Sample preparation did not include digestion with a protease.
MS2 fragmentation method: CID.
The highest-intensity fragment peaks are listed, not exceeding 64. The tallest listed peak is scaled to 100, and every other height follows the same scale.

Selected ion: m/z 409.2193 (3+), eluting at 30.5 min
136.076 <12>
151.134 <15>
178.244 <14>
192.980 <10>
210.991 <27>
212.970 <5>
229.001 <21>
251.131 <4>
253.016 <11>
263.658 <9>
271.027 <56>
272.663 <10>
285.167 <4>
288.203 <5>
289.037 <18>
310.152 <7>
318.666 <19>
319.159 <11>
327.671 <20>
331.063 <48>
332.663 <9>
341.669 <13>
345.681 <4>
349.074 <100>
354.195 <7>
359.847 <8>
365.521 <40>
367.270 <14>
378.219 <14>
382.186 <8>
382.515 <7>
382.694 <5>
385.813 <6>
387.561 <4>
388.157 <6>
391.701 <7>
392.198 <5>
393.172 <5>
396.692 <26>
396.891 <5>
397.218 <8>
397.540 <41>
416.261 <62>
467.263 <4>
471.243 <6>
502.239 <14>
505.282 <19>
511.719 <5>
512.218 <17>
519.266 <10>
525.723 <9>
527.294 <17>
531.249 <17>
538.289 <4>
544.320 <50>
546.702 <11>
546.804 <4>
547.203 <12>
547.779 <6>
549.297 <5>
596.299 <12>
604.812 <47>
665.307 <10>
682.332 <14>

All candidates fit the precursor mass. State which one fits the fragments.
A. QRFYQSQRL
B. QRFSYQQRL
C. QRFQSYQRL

Best fit: B

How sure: firm, 99%
Peak annotations: 136.08 imm Y | 251.13 b4-H2O^2 | 272.66 y4^2 | 285.17 b2 | 288.20 y2 | 332.66 b5-H2O^2 | 341.67 b5^2 | 345.68 y5-NH3^2 | 354.20 y5^2 | 396.69 b6-H2O^2 | 416.26 y3 | 471.24 y7^2 | 502.24 b4-NH3 | 519.27 b4 | 527.29 y4-NH3 | 544.32 y4 | 547.78 b8^2 | 549.30 y8^2 | 665.31 b5-NH3 | 682.33 b5